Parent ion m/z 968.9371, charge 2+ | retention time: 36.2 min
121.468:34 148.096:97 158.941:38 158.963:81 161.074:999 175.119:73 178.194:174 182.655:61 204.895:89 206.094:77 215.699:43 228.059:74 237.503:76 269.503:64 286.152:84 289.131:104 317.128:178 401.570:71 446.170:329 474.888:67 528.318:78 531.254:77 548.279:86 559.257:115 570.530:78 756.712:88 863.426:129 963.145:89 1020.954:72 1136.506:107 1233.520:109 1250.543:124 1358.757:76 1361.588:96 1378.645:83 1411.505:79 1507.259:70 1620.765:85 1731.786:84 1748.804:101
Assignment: [+28.0313]-C[+57.0215]QEIQNGSESEVSASQR
P(correct): 90%
Modified residues: dimethylation on the N-terminus and carbamidomethylation on C1 | Chemical formula: C75H125N25O33S | Precursor error: +0.2 ppm | Matched intensity: 64% | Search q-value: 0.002 | Protein: Protein SGT1 homolog (Sugt1, Q9CX34) | Location: 122-138 | Order taken from the database: G7-E9, S10-V12, S13-Q16
Peaks accounted for: 161.074 (a1), 175.119 (y1), 286.152 (y2-NH3), 289.131 (a2), 317.128 (b2), 446.170 (b3), 531.254 (y5-NH3), 548.279 (y5), 559.257 (b4), 863.426 (y8), 1136.506 (y11), 1233.520 (y12-NH3), 1250.543 (y12), 1361.588 (y13-NH3), 1378.645 (y13), 1620.765 (y15), 1731.786 (y16-NH3), 1748.804 (y16)

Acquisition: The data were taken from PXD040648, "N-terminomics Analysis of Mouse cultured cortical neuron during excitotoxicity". Taxonomy: Mus musculus. Conditions of this sample: strain: C57BL/6; material: primary cortical neurons (embryonic, 7 days in vitro); medium: neurobasal medium with B27; extract: N-terminal peptide enrichment (TAILS); fraction: fraction 1. Proteins were cut into peptides with trypsin. Instrument used: LTQ Orbitrap. Fragmentation used: HCD.